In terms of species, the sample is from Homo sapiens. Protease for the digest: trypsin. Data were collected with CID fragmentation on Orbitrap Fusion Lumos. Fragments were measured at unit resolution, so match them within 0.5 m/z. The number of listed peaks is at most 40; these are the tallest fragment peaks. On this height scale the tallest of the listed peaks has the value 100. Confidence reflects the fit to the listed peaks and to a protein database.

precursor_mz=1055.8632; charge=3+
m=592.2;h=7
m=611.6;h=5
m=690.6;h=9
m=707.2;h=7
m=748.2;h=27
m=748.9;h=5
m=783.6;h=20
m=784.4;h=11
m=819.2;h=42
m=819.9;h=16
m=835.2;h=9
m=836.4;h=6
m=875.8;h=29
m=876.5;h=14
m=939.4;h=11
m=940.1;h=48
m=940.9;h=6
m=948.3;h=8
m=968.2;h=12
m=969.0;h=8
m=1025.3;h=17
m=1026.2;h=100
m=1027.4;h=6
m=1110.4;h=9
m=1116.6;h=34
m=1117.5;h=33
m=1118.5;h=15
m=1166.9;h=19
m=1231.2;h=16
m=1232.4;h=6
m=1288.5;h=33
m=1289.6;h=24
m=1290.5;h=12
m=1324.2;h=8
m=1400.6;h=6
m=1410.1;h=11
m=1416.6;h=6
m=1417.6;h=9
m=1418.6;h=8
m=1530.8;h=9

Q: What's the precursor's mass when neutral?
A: 3164.568 Da, calculated as (m/z − 1.00728) × 3.

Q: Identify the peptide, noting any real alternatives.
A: (+229.16)-K(+229.16)GTEFAESADAALQGDPALQDAGDSSR
Confidence in the match: 0.99

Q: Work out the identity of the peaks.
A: 819.2: b12++, 1116.6: y11+, 1288.5: y13+, 875.8: b13++, 748.2: b10++, 1289.6: y13+ M+1, 783.6: b11++, 1025.3: b16++, 1231.2: y12+, 968.2: b15++, 939.4: b14++, 690.6: b9++, 835.2: y8+, 948.3: y9+, 707.2: y7+, 592.2: y6+, 1416.6: y14+, 611.6: b7++

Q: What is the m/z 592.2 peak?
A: The peak at m/z 592.2 is assigned to y6+, which represents the last 6 residues (AGDSSR), charge 1+.